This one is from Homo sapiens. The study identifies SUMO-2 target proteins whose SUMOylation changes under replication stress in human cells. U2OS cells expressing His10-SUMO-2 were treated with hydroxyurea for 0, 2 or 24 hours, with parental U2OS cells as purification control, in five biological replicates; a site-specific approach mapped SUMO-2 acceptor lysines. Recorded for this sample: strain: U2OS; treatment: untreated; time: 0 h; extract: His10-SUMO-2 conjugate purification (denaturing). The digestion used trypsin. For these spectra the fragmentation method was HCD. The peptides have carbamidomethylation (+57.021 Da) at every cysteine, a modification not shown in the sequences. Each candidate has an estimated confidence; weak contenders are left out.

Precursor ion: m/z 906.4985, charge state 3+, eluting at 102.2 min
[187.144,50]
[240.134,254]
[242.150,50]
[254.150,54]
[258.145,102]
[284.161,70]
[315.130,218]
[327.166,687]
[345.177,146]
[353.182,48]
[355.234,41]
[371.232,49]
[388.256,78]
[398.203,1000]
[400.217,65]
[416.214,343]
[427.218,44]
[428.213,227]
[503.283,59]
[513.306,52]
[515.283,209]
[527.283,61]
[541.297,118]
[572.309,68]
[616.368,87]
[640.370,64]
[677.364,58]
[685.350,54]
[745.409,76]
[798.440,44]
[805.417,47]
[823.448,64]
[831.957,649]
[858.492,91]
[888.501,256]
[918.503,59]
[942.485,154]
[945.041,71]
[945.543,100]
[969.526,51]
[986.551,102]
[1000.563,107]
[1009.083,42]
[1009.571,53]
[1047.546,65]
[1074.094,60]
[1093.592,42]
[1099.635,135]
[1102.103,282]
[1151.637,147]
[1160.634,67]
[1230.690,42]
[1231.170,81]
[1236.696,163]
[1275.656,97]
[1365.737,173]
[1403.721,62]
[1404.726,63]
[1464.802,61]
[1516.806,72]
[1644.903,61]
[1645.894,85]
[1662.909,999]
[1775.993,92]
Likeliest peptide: [Carbamyl]-TISAVGEQLLPTVEHLQLELDQLK
Conf.: secure
PTMs: carbamylation on the N-terminus
Molecular formula: C120H201N31O40
Backbone bonds with an ion: 18 of 23
Residues whose order the peaks leave open: T1-I2, E7-Q8, P11-T12, Q22-K24
Fragment ions: 398.203 = b(4)-H2O; 1662.909 = y(14); 327.166 = b(3)-H2O; 831.957 = y(14)^2+; 416.214 = b(4); 1102.103 = y(19)^2+; 888.501 = y(15)^2+; 240.134 = b(2)-H2O; 428.213 = int GEQL; 315.130 = int GEQ; 515.283 = b(5); 1365.737 = y(11); 1236.696 = y(10); 942.485 = b(9); 1151.637 = y(20)^2+; 345.177 = b(3); 1099.635 = y(9); 1000.563 = y(17)-NH3^2+; 986.551 = y(8); 258.145 = b(2); 945.543 = y(16)^2+ isotope; 1775.993 = y(15); 858.492 = y(7); 616.368 = y(5); 1645.894 = y(14)-NH3; 388.256 = y(3); 745.409 = y(6); 945.041 = y(16)^2+; 572.309 = b(6); 823.448 = y(14)-NH3^2+; 1644.903 = y(14)-H2O; 1464.802 = y(12); 503.283 = y(4); 677.364 = int PTVEHL; 969.526 = y(8)-NH3; 242.150 = int QL; 371.232 = y(3)-NH3; 427.218 = int PTVE; 1093.592 = y(19)-NH3^2+; 355.234 = int QLL